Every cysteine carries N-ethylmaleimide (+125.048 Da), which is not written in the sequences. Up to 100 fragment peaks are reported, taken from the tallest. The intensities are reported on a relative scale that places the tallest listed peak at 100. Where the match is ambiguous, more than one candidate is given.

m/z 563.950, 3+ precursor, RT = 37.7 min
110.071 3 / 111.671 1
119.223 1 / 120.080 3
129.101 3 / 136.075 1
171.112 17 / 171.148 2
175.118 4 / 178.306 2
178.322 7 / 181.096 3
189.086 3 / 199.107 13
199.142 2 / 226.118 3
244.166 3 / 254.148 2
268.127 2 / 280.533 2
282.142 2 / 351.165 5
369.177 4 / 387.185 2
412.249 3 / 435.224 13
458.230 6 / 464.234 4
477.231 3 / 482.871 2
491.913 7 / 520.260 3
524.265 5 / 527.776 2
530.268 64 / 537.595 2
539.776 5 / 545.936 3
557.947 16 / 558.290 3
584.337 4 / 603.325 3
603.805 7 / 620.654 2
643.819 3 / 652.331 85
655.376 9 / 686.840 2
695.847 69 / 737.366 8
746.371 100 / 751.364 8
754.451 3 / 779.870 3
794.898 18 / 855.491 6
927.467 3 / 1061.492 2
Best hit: TPTSPQMSTRPFPSR (secure, 99%)
Formula: C72H116N22O23S
Calculated mass: 1688.8304 Da
Explained intensity: 77%
Bonds covered: 8 of 14
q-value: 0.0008
Neutral mass: 1688.828 Da
Annotation:
mz,ion
120.080,imm(F)
171.112,a2
175.118,y1
181.096,b2-H2O
189.086,int TS
199.107,b2
226.118,int PQ
282.142,b3-H2O
369.177,b4-H2O
387.185,b4
464.234,y12+++
530.268,y14+++
539.776,y9++
557.947,parent-H2O+++
603.325,y5
603.805,y10++
643.819,y11-NH3++
652.331,y11++
686.840,y12-H2O++
695.847,y12++
737.366,y13-H2O++
746.371,y13++
794.898,y14++

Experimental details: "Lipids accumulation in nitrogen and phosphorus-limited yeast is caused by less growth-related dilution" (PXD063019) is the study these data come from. The study covers Yarrowia lipolytica and Rhodotorula toruloides. Digestion protease: trypsin. For these spectra the fragmentation method was HCD.